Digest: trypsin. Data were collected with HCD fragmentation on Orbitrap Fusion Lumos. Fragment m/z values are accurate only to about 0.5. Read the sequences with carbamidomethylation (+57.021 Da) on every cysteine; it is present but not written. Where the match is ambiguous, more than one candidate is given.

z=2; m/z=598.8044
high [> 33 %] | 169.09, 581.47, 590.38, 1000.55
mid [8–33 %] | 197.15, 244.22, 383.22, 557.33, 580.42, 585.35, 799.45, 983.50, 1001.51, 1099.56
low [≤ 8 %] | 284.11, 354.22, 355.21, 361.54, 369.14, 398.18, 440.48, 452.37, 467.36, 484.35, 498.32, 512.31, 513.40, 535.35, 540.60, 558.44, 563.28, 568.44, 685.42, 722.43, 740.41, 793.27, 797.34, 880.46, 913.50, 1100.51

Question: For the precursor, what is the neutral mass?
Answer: With 1.00728 as the proton mass, (m/z − 1.00728) × 2 = 1195.594 Da.

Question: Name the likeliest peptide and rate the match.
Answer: PVSNNQGQQPK - 0.99

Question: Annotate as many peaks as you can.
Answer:
* 1000.55 = y9+
* 169.09 = a2+
* 1001.51 = y9+ isotope
* 557.33 = y5+
* 244.22 = y2+
* 197.15 = b2+
* 1099.56 = y10+
* 983.50 = y9-NH3+
* 799.45 = y7+
* 558.44 = y5+ isotope
* 913.50 = y8+
* 685.42 = y6+
* 1100.51 = y10+ isotope
* 355.21 = y3-NH3+
* 512.31 = b5+
* 284.11 = b3+
* 484.35 = a5+
* 398.18 = b4+
* 797.34 = a8+
* 354.22 = y3-H2O+